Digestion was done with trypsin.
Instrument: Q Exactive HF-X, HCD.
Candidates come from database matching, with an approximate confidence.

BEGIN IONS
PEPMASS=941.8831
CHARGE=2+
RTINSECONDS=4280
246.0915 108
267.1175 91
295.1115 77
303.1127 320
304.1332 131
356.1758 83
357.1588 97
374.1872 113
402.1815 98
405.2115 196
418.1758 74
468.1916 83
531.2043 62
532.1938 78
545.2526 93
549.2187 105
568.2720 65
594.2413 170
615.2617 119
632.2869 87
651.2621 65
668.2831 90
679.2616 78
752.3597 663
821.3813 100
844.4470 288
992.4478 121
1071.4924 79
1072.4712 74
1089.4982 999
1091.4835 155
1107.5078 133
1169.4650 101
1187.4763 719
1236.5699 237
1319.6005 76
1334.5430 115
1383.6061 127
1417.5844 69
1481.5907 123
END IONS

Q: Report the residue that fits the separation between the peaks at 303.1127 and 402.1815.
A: The difference is 99.0688, which corresponds to valine (V), residue mass 99.0684.

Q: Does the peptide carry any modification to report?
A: The answer is yes: oxidation on M5 and phosphorylation on S10.

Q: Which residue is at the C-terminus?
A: Arginine (R).

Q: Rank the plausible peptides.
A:
  MNGVM[+15.9949]FPGNS[+79.9663]PSYTER | 0.99

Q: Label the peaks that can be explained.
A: 246.09 [b2], 267.12 [int(M[+15.9949]F-CO)], 295.11 [int(M[+15.9949]F)], 303.11 [b3], 304.13 [int(GVM[+15.9949])], 374.19 [a4], 402.18 [b4], 405.21 [y3], 418.18 [int(NGVM[+15.9949])], 531.20 [b5-H2O], 532.19 [b5-NH3], 545.25 [y10-H3PO4^2], 549.22 [b5], 568.27 [y4], 594.24 [y10^2], 632.29 [b6-CH4SO], 679.26 [b6-NH3], 752.36 [y6], 821.38 [y7-H3PO4], 992.45 [y9-H3PO4], 1089.50 [y10-H3PO4], 1169.47 [y10-H2O], 1187.48 [y10], 1236.57 [y11-H3PO4], 1334.54 [y11], 1383.61 [y12-H3PO4], 1417.58 [y12-CH4SO], 1481.59 [y12]

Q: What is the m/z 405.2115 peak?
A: m/z: 405.2115 | Ion: y3 | Description: the last 3 residues (TER), charge 1+

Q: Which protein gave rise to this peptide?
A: Serine/threonine-protein phosphatase 4 regulatory subunit 2 (PPP4R2, Q9NY27), residues 150 to 165.

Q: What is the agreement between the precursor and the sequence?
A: The error is +4.8 ppm relative to the theoretical m/z of 941.8786.